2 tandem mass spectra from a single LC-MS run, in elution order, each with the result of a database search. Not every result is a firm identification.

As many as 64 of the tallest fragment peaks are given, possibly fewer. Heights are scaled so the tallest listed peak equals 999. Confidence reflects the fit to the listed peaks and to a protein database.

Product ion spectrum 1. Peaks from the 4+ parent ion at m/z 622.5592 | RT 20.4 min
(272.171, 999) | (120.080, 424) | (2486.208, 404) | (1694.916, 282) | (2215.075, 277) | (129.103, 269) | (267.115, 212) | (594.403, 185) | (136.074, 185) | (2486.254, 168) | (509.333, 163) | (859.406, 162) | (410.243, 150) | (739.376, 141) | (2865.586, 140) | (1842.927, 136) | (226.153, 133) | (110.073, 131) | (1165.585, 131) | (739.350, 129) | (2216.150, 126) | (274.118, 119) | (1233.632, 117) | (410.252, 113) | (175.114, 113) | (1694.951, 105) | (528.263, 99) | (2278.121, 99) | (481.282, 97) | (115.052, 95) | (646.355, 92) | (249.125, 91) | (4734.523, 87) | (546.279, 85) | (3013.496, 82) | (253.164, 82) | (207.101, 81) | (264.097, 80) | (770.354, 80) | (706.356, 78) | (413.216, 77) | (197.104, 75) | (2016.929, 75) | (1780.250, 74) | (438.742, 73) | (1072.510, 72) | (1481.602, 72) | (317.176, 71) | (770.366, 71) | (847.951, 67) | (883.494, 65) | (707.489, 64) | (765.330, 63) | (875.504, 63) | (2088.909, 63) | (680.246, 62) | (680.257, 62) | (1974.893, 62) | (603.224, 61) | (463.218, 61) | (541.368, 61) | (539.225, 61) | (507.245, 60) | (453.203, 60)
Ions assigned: no assignments
Candidates, best first: no reliable match
Precursor neutral mass: 2486.208 Da

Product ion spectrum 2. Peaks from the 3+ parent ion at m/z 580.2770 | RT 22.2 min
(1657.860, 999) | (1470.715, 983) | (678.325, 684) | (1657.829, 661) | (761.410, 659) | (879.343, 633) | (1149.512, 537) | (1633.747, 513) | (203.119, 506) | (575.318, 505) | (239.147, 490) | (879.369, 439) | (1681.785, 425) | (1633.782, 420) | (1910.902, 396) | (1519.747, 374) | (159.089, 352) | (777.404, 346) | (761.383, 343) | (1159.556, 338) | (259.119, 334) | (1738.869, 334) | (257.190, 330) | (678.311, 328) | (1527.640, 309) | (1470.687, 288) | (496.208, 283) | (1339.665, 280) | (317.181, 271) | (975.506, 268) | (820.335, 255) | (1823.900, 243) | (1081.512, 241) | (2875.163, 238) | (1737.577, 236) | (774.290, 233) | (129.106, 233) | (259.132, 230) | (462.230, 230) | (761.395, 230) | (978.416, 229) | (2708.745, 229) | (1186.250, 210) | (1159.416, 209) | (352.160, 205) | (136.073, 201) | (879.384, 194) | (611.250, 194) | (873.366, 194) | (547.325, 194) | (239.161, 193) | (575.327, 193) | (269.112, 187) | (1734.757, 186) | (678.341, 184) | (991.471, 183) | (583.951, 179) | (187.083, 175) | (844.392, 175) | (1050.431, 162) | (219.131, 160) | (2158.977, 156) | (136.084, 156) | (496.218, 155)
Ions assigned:
1470.72 b13
879.34 y8
575.32 b5
1633.78 b14
159.09 immonium W
975.51 b8
462.23 b4
761.40 b6
978.42 y9
352.16 internal HVD
136.07 immonium Y
547.33 a5
269.11 y2
678.34 b12^2
Candidates, best first:
1. KGEFIWVDGSHVDYS - 98%
Mods: none; Calculated monoisotopic mass: 1737.7999 Da; Mass error: +5.4 ppm; Explained intensity: 24%; Cleavages seen: 8 of 14; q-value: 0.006; Precursor neutral mass: 1737.809 Da

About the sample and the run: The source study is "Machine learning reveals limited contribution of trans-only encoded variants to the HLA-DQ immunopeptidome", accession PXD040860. Taxonomy: Homo sapiens. HLA-DQ-bound peptides were purified with an HLA-DQ-specific antibody from 16 HLA-homozygous B lymphoblastoid cell lines covering 14 frequent HLA-DQ molecules. The data were used to train and evaluate a peptide presentation predictor and to test whether trans-only HLA-DQ alpha/beta variants contribute to the HLA-DQ immunopeptidome. Each cell line's eluate was fractionated by reversed-phase HPLC, and each fraction was run separately. The peptides were analyzed without enzymatic digestion. The instrument was TripleTOF 5600.